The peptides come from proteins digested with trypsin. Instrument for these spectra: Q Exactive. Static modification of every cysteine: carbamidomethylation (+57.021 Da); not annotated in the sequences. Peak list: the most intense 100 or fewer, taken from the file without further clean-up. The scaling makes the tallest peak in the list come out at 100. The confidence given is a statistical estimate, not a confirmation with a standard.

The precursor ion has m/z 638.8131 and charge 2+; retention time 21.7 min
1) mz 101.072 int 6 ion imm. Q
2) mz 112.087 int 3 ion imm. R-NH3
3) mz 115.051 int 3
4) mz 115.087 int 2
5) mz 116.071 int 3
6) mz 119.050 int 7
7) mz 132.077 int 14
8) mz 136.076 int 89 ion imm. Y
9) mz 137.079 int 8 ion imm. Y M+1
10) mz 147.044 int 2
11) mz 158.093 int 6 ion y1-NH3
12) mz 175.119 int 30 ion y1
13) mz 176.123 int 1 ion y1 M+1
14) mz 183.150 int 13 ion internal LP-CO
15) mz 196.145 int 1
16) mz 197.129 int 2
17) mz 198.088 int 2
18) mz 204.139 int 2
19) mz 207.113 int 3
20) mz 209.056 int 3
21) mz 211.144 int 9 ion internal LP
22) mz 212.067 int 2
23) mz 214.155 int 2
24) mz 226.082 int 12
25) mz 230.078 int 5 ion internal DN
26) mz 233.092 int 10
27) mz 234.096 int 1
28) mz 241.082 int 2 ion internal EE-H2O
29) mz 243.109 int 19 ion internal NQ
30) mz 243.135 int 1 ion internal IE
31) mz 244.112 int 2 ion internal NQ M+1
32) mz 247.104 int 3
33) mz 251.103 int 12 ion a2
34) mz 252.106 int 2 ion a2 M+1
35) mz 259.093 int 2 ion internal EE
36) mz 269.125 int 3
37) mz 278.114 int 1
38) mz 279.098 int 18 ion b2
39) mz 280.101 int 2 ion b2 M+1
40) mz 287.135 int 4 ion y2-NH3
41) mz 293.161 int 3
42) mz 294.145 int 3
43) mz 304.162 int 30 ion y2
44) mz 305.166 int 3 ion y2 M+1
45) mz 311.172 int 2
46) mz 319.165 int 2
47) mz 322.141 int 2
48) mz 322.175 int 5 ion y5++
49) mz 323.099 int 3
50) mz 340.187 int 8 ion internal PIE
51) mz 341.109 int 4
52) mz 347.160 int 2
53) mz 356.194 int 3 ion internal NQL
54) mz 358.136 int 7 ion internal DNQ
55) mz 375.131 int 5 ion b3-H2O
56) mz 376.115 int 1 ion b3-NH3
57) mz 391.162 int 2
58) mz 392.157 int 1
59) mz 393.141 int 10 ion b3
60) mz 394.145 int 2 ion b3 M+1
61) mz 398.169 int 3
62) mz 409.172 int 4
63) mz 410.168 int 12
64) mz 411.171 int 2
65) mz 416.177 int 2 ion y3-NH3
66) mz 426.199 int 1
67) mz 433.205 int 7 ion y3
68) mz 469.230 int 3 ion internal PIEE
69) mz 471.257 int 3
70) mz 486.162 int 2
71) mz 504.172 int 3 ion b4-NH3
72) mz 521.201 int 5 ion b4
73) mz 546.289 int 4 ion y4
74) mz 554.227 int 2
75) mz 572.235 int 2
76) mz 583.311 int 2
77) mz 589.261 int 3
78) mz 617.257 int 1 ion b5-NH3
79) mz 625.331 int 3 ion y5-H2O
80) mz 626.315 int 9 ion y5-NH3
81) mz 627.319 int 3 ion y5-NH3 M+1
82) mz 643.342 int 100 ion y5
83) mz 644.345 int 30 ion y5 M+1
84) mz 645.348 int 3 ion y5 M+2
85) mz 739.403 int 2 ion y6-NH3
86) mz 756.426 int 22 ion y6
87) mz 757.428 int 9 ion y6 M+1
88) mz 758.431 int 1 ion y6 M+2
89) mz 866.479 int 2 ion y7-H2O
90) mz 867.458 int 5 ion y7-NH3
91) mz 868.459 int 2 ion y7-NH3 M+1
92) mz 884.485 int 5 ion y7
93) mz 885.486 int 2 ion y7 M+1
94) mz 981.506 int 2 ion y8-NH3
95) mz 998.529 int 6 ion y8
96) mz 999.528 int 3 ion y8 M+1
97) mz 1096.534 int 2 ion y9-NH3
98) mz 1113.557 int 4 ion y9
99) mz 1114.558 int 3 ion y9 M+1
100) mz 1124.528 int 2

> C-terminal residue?
Arginine, written R.

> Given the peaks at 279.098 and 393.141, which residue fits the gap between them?
The difference is 114.043, which corresponds to asparagine (N), residue mass 114.043.

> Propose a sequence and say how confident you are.
YDNQLPIEER (almost certain, 99%)

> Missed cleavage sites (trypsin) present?
The peptide contains none.

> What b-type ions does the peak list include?
b2, b3 and b4.

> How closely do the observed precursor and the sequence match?
The m/z should be 638.8120 in theory, so the error is +1.7 ppm.